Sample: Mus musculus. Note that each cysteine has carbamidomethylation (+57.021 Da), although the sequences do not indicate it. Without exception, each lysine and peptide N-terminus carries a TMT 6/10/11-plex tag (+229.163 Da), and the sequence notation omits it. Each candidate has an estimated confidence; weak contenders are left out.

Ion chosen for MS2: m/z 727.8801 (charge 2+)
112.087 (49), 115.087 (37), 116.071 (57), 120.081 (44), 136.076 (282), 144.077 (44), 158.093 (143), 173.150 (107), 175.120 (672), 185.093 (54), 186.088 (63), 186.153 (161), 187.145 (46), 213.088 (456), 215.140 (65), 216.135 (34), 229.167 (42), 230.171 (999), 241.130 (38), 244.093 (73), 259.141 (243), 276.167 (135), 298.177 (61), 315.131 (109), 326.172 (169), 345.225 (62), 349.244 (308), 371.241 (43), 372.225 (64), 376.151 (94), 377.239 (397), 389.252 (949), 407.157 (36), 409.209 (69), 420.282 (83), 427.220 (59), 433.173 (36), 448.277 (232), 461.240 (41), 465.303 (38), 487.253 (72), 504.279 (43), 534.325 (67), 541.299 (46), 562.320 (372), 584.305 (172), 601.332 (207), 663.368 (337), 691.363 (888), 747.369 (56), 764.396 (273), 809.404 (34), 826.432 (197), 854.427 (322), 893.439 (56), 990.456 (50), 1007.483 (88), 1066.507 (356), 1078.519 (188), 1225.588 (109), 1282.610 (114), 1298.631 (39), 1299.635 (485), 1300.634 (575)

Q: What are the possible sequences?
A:
1) FANEYPN[Deamidated]ITR (confidence 99%)

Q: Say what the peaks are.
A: y1 175.12, y2 276.17, y3 389.25, y4 504.28, y5 601.33, y6 764.40, y7 893.44, y8 1007.48, y9 1078.52, b1 377.24, b2 448.28, b3 562.32, b4 691.36, b5 854.43, b7 1066.51, y1-NH3 158.09, y2-NH3 259.14, y3-H2O 371.24, y3-NH3 372.23, y4-NH3 487.25, y5-NH3 584.31, y6-NH3 747.37, y8-NH3 990.46, a1 349.24, a2 420.28, a3 534.33, a4 663.37, a5 826.43, internal PN[Deamidated]-CO 185.09, internal AN 186.09, internal IT-CO 187.15, internal PN[Deamidated] 213.09, internal IT 215.14, internal NE 244.09, internal ANE 315.13, internal PN[Deamidated]I 326.17, internal YPN[Deamidated] 376.15, internal NEY 407.16, internal PN[Deamidated]IT 427.22, immonium R-NH3 112.09, immonium F 120.08, immonium Y 136.08, whole tag 230.17

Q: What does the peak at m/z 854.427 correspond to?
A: m/z 854.427 is identified as b5, representing the first 5 residues (FANEY), charge 1+.

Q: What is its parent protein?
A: Carboxypeptidase D (Cpd, O89001), residues 515 to 524.

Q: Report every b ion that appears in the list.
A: b1, b2, b3, b4, b5 and b7.